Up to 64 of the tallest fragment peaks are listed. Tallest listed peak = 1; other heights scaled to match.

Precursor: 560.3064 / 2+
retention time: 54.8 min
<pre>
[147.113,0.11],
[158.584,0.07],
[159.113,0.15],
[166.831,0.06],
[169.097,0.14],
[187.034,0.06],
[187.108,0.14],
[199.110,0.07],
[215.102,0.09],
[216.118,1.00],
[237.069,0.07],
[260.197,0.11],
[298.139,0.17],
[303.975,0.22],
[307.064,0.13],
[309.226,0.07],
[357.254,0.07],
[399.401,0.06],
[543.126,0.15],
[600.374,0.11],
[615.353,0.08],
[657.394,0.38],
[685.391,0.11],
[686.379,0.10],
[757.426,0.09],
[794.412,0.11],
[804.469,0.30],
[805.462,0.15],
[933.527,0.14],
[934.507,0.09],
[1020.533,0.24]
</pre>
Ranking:
- VSEFGGPSVLK (confident, 99%)
Molecular formula: C51H82N12O16
Calculated mass: 1118.5972 Da
Explained intensity: 38%
Protein: Crystallin, zeta (quinone reductase) (cryz, A5PN39)
Protein positions: 12-22
Species: Danio rerio
Observed mass: 1118.598 Da
Order not shown by the fragments: G6-V9
What each peak is:
m/z 147.113: y1
m/z 159.113: a2
m/z 169.097: b2-H2O
m/z 187.108: b2
m/z 260.197: y2
m/z 298.139: b3-H2O
m/z 600.374: y6
m/z 657.394: y7
m/z 804.469: y8
m/z 1020.533: y10

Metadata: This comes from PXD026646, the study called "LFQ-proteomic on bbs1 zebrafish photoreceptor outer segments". The sample material stems from Danio rerio. Enzyme used for proteolysis: trypsin. Acquired on Q Exactive HF with HCD.